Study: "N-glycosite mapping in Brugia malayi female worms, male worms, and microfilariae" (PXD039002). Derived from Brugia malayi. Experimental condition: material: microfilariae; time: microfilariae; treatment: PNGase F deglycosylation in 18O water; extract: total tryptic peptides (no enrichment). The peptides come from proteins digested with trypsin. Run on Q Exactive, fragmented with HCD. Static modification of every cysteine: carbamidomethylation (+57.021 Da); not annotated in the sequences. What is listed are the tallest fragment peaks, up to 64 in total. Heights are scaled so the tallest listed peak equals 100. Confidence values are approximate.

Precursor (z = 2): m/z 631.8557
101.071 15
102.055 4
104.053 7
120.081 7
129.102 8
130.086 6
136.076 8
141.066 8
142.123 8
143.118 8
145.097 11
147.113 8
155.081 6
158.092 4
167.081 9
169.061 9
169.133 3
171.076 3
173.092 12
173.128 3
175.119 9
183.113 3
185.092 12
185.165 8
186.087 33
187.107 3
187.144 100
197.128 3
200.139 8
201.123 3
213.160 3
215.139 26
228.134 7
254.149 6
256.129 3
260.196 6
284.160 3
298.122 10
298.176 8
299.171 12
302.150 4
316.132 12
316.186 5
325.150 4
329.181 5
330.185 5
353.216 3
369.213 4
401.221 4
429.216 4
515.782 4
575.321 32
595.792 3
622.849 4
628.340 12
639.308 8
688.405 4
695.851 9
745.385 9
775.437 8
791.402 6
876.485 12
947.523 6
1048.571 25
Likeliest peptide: TITATSIPSMLK
ID confidence: high
Other candidates: n/a
Modifications: none; Chemical formula: C55H99N13O18S; Calculated mass: 1261.6952 Da; Explained intensity: 60%; Bonds covered: 8 of 11
Fragment matches:
imm M: 104.053
y1-H2O: 129.102
y1-NH3: 130.086
int TA-CO: 145.097
y1: 147.113
int TA-H2O: 155.081
int PS-H2O: 167.081
int TA: 173.092
int SI-CO: 173.128
int SI-H2O: 183.113
int PS: 185.092
a2: 187.144
b2-H2O: 197.128
int SI: 201.123
b2: 215.139
y2: 260.196
int PSM-H2O: 298.122
b3-H2O: 298.176
int PSM: 316.132
b3: 316.186
b4-H2O: 369.213
int IPSM: 429.216
y10-H2O(2+): 515.782
y5: 575.321
parent-H2O(2+): 622.849
y6: 688.405
y7: 775.437
y8: 876.485
y9: 947.523
y10: 1048.571